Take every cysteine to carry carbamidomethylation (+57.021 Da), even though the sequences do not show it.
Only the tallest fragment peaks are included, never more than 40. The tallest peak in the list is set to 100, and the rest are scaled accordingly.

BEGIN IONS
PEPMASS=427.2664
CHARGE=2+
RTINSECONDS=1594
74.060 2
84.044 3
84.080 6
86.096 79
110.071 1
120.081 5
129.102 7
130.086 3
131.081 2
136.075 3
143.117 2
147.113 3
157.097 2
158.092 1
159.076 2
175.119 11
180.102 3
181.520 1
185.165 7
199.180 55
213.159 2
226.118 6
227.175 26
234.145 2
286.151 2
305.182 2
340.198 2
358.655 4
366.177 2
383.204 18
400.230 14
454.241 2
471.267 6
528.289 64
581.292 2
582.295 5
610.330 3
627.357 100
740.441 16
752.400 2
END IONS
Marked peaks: 175.119 (y1+); 400.230 (y3+); 471.267 (y4+); 528.289 (y5+); 627.357 (y6+); 740.441 (y7+); 227.175 (b2+); 158.092 (y1-NH3+); 286.151 (y2-NH3+); 383.204 (y3-NH3+); 454.241 (y4-NH3+); 610.330 (y6-NH3+); 199.180 (a2+); 129.102 (int(VG-CO)); 157.097 (int(VG)); 185.165 (int(LV-CO)); 213.159 (int(LV)); 226.118 (int(PQ)); 84.044 (Q-NH3 immonium); 86.096 (L/I immonium)
Suggested sequence: ILVGAPQR
Probability: 98%
Molecular formula: C38H68N12O10; Cleavages seen: 6 of 7; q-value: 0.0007; Observed mass: 852.518 Da; Residues the ladder does not order: P6-Q7

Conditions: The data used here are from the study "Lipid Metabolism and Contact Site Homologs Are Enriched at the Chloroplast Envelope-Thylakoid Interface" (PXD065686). The sample was taken from Lathyrus oleraceus. The sample: material: chloroplast membrane fraction; extract: sucrose gradient membrane fraction, in-gel tryptic digest. The proteins were cleaved with trypsin. Tandem mass spectra were obtained on Orbitrap Eclipse.